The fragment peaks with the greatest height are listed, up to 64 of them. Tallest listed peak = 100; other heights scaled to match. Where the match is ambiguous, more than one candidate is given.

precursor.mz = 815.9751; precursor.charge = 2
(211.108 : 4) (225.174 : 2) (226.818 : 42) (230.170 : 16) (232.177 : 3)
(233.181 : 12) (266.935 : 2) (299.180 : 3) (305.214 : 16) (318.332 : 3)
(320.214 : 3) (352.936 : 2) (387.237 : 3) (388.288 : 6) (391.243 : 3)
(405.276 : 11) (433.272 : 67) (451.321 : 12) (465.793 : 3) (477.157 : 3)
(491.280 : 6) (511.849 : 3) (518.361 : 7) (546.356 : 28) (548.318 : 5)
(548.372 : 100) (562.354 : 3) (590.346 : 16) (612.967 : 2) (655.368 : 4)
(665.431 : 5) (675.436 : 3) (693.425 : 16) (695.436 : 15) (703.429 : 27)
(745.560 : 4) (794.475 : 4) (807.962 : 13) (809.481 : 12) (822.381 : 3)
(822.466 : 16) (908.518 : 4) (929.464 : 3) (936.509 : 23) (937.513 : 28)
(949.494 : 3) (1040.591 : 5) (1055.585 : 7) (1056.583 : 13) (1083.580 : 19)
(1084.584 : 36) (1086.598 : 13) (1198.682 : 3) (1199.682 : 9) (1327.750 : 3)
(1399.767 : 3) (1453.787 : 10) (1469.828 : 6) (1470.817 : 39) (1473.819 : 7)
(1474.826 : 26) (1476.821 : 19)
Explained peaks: {"451.321": "y1 +K(tmtpro)", "548.372": "y2 +P", "695.436": "y3 +F", "809.481": "y4 +N", "1198.682": "y7 +IFE", "433.272": "b1 +(tmtpro)-Q", "546.356": "b2 +I", "693.425": "b3 +F", "822.466": "b4 +E", "936.509": "b5 +N", "1083.580": "b6 +F", "405.276": "a1", "518.361": "a2", "665.431": "a3", "794.475": "a4", "908.518": "a5", "1055.585": "a6", "305.214": "whole tag", "937.513": "b5 isotope"}
Best hit: (tmtpro)-QIFENFPK(tmtpro)
Confidence: 99%
Next best: nothing close
Modified residues: a TMTpro tag on the N-terminus and a TMTpro tag on K8 | Chemical formula: C65[13C]14H121N13[15N]4O19 | Calculated monoisotopic mass: 1629.9376 Da | Precursor mass error: -1.2 ppm | Intensity explained: 50% | Backbone bonds with an ion: 7 of 7 | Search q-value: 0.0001 | Protein's organism: Bdellovibrio bacteriovorus

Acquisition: Sample species: Bdellovibrio bacteriovorus HD100. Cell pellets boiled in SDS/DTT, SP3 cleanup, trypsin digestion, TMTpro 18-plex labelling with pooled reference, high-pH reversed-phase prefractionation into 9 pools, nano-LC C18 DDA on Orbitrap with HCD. Experimental condition: strain: HD100 and K-12 MG1655; material: cell pellet; genotype: wild type; medium: Ca/HEPES buffer. Cleaved with trypsin. Instrument: Orbitrap Fusion Lumos.